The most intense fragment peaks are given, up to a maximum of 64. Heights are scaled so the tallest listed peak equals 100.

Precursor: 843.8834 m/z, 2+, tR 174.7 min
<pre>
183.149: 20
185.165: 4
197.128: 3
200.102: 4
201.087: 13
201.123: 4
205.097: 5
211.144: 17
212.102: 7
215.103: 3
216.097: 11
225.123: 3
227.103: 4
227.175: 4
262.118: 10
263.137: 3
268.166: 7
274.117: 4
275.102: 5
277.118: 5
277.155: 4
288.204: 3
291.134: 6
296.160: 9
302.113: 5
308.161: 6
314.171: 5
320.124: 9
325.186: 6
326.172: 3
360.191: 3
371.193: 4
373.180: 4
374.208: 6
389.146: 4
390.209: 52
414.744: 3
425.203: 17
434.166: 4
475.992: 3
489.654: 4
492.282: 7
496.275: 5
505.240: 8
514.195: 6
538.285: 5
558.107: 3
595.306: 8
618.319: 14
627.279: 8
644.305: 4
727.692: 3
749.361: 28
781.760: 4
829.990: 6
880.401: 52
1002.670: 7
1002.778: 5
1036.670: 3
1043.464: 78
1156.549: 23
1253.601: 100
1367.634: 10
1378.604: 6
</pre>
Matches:
1) DGFNPLYMMLDSGAR, probability 99%
Mods: none
Chemical formula: C73H111N19O23S2
Theoretical neutral mass: 1685.7542 Da
Cleavages seen: 9 of 14
Source protein: DNA-directed RNA polymerase subunit beta' (rpoC, Q8KG14)
Measured neutral mass: 1685.752 Da
Order not shown by the fragments: D1-F3, S12-R15
Explained peaks: 183.149 [internal-PL-CO] | 205.097 [internal-GF] | 211.144 [internal-PL] | 212.102 [internal-NP] | 216.097 [internal-SGA] | 262.118 [internal-FN] | 277.155 [internal-LY] | 302.113 [b3-H2O+] | 320.124 [b3+] | 325.186 [internal-NPL] | 373.180 [y4-NH3+] | 374.208 [internal-PLY] | 390.209 [y4+] | 434.166 [b4+] | 505.240 [y5+] | 514.195 [b5-NH3+] | 618.319 [y6+] | 627.279 [b6-NH3+] | 644.305 [b6+] | 749.361 [y7+] | 880.401 [y8+] | 1043.464 [y9+] | 1156.549 [y10+] | 1253.601 [y11+] | 1367.634 [y12+]

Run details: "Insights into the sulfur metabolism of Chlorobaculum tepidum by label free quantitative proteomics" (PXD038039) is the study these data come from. The sample originates from Chlorobaculum tepidum TLS. Conditions of this sample: material: whole cell lysate; time: 40 hours post incubation. enzyme=trypsin. Fragmentation = HCD.